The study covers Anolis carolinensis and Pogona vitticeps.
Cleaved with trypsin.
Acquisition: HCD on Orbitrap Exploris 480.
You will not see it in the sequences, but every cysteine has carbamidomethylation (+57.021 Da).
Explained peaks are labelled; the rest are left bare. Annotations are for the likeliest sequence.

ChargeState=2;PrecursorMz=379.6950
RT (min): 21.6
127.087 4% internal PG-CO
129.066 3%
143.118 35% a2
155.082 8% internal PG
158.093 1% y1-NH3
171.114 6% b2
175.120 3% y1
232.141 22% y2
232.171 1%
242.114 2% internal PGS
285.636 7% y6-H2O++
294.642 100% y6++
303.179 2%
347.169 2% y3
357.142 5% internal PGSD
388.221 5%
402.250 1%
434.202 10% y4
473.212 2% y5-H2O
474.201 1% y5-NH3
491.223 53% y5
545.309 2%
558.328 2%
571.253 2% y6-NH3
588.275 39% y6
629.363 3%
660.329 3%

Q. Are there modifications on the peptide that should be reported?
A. No modification to report.

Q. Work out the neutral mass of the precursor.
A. 757.375 Da, where the mass equals 2 times (m/z − 1.00728).

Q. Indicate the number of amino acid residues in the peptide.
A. Its length is 8 residues.

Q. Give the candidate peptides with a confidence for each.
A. GLPGSDGR (confident)

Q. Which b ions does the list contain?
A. b2.